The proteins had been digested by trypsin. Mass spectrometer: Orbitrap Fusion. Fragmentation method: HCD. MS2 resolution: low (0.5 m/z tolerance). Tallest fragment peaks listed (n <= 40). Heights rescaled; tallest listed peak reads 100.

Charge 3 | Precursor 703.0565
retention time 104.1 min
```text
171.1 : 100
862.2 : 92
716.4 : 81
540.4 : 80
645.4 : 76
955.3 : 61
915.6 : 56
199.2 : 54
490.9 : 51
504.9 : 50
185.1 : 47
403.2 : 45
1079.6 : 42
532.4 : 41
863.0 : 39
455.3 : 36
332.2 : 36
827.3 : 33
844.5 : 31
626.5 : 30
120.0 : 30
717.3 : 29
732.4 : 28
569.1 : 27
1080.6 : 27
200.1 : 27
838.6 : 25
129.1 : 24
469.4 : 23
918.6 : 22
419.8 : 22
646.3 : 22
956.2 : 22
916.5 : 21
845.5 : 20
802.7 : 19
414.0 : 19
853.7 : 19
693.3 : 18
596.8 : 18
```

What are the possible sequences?
VVADPERAVAAIAQALEAGGAK - high

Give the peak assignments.
a2 = 171.1 | y18++ = 862.2 | y8 = 716.4 | b11++ = 540.4 | y7 = 645.4 | y20++ = 955.3 | y10 = 915.6 | b2 = 199.2 | b10++ = 504.9 | y5 = 403.2 | b11 = 1079.6 | y6 = 532.4 | y4 = 332.2 | y9 = 844.5 | y8 M+1 = 717.3 | b11 M+1 = 1080.6 | y1-H2O = 129.1 | b9++ = 469.4 | b8++ = 419.8 | y7 M+1 = 646.3 | y10 M+1 = 916.5 | y9 M+1 = 845.5 | b12++ = 596.8

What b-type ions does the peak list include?
b2, b8, b9, b10, b11 and b12.

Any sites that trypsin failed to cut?
After R7; 1 in total.

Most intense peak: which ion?
Assignment for m/z 171.1: a2, i.e. the first 2 residues (VV), charge 1+, minus CO.